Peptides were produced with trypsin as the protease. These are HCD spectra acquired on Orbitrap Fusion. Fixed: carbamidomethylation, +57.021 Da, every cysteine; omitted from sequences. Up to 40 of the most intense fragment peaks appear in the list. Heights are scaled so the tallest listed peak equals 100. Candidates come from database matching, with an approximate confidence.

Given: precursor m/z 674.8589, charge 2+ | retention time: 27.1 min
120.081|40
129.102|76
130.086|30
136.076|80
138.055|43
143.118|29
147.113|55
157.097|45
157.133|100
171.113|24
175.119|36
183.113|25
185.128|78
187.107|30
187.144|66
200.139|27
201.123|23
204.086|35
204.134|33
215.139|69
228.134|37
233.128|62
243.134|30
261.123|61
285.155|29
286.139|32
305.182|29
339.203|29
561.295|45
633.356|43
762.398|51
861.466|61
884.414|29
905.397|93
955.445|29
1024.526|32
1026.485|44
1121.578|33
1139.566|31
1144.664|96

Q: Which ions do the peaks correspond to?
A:
y1 +K 147.113
y2 +G 204.134
y3 +T 305.182
y7 633.356
y8 +E 762.398
y9 +V 861.466
y10 +Y 1024.526
y11 +P 1121.578
y11++ 561.295
b2 +VG 157.097
b3 +A 228.134
y1-NH3 130.086
y2-NH3 187.107
a2 129.102
a3 200.139
internal-VEG 286.139
Imm-Y 136.076

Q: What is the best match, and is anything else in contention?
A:
  VGAPYVEGATVTGK (very strong, 99%)

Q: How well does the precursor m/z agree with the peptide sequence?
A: Error in ppm: -0.1 (calculated m/z 674.8590).

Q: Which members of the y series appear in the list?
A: y1, y2, y3, y7, y8, y9, y10 and y11.